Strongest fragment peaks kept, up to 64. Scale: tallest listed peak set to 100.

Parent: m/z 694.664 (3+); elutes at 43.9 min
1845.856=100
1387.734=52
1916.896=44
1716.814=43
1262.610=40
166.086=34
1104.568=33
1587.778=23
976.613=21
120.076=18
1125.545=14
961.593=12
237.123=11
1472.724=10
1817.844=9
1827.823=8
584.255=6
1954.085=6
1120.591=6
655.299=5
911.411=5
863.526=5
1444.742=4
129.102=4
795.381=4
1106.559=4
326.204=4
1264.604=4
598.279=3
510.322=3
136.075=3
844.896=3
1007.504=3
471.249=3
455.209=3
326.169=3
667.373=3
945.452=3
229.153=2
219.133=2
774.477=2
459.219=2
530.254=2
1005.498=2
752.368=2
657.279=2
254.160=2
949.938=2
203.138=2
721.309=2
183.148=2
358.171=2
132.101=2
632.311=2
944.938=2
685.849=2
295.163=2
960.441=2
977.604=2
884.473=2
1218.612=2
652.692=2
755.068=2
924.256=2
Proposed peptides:
#1 RPSPETQDTIHPLDEEAF 0.99
Molecular formula: C90H136N24O33
Share of listed intensity explained: 54%
Bonds covered: 8 of 17
Measured neutral mass: 2080.970 Da
Identified fragments: b16 (1845.856), b17 (1916.896), b15 (1716.814), b11 (1262.610), y1 (166.086), b14 (1587.778), b10 (1125.545), y2 (237.123), PLDEE internal (584.255), b8 (911.411), PLDE internal (455.209), PLD internal (326.169), b2 (254.160), b17-18^2 (949.938)

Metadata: The sample material stems from Homo sapiens. Recorded for this sample: strain: C1R.B*07:02; material: B-lymphoblastoid cells; genotype: transfected with HLA-B*07:02; treatment: uninfected; extract: HLA class I peptides immunopurified with W6/32 antibody; fraction: pool 9. Take into account that no protease digestion was applied to these peptides. The mass spectrometer was Q Exactive.